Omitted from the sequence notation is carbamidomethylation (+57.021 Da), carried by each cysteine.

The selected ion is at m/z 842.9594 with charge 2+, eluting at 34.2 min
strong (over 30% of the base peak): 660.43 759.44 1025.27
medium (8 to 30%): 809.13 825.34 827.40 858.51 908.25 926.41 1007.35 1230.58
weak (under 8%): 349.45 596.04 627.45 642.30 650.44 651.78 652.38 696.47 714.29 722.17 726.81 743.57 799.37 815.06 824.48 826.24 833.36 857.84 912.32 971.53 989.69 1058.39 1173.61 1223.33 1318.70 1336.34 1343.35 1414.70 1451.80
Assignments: 660.43: y6, 759.44: y7 +V, 858.51: y8 +V, 971.53: y9 +I, 1058.39: y10 +S, 1173.61: y11 +D, 1230.58: y12 +G, 1414.70: y14 +AL, 743.57: y15++ +A, 627.45: b7, 714.29: b8 +S, 827.40: b9 +I, 926.41: b10 +V, 1025.27: b11 +V, 1451.80: b15, 642.30: y6-H2O, 809.13: b9-H2O, 908.25: b10-H2O, 1007.35: b11-H2O, 1318.70: b14-H2O, 799.37: a9
Candidate: AQAALGDSIVVPTIDSK
Confidence: very high, 99%
Runners-up: none
Elemental formula: C73H125N19O26
Error: -0.0 ppm
Explained intensity: 82%
Cleavages seen: 10 of 16
Cleavage: one end was not made by the enzyme

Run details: The study covers Acetobacterium wieringae and Anaerotignum neopropionicum DSM 3847. Sample conditions: strain: Acetobacterium wieringae strain JM + Anaerotignum neopropionicum DSM 3847; material: cell pellet; treatment: carbon monoxide with 20 mM acetate; medium: basal medium with 1 mM formate, 0.1 g/L yeast extract, 20 mM acetate, CO/N2/CO2 (50:30:20) headspace; time: day 15; extract: SDS lysate, in-gel trypsin digest; fraction: gel slice 2. The proteins were cleaved with trypsin. MS2 spectra: CID, acquired on LTQ Orbitrap. Fragment m/z values are accurate only to about 0.5.